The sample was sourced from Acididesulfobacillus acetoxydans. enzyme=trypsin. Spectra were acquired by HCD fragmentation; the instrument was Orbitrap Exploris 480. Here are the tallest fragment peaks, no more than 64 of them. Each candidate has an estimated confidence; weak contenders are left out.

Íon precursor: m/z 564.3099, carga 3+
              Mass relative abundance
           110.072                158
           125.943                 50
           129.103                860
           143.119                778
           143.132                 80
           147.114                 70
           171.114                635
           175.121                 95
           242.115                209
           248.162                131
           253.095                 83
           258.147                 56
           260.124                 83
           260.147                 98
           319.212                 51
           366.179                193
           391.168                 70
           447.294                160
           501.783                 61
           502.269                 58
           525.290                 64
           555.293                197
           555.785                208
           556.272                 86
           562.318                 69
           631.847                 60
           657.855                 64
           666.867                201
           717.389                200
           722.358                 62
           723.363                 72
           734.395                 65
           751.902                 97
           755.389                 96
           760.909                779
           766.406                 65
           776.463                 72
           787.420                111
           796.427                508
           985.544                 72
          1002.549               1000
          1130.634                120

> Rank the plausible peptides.
1. VASTAMKPETLDAKTK (prob. 99%)

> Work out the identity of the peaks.
y9 1002.549; y1-18 129.103; y14^2 760.909; a2 143.119; b2 171.114; y15^2 796.427; internal AST-18 242.115; y12^2 666.867; y13^2 717.389; y4 447.294; y2 248.162; y10 1130.634; y15-18^2 787.420; y14-18^2 751.902; internal AST 260.124; y7 776.463; y1 147.114; internal STAM 391.168; y5 562.318; y12-18^2 657.855; y9^2 501.783; b3 258.147

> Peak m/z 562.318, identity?
m/z 562.318 is due to y5, that is, the last 5 residues (DAKTK), charge 1+.

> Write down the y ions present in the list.
y1, y2, y4, y5, y7, y9, y10, y12, y13, y14 and y15.